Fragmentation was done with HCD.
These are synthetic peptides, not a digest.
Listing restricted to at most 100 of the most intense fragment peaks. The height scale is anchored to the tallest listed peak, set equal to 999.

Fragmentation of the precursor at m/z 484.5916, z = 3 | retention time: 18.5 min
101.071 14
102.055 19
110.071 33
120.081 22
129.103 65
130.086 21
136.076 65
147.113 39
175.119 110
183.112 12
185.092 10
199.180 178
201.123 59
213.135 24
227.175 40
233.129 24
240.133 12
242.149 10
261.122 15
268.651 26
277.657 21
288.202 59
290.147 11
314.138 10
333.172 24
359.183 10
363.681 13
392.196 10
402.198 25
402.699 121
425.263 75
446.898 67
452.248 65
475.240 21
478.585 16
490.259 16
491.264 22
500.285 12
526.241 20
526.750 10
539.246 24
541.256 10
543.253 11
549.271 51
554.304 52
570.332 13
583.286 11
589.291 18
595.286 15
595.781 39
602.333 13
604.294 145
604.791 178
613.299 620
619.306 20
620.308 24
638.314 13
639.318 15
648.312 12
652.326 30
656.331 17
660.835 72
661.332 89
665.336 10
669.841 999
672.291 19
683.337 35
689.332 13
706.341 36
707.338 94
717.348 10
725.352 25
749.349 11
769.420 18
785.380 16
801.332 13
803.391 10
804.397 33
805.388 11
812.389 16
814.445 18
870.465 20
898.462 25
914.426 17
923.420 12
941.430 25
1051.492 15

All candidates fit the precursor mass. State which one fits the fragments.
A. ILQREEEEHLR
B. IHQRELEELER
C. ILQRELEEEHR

ILQREEEEHLR, option A. b and y ions that find a matching peak: 14 for A, 3 for B and 8 for C.

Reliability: high, 99%
Peak annotations: y1 = 175.12, y2 = 288.20, y3 = 425.26, y3²⁺ = 213.14, y4 = 554.30, y4²⁺ = 277.66, y6 = 812.39, y7 = 941.43, y8²⁺ = 549.27, y9²⁺ = 613.30, y10²⁺ = 669.84, y10³⁺ = 446.90, b2 = 227.18, b6 = 769.42, b7 = 898.46, y4-H2O²⁺ = 268.65, y5-H2O = 665.34, y5-H2O²⁺ = 333.17, y7-H2O = 923.42, y9-H2O²⁺ = 604.29, y9-NH3²⁺ = 604.79, y10-H2O²⁺ = 660.84, y10-NH3²⁺ = 661.33, a2 = 199.18, a7 = 870.47, prec-H2O³⁺ = 478.59, int LQ = 242.15, int QREE = 543.25, Q immonium = 101.07, E immonium = 102.06, H immonium = 110.07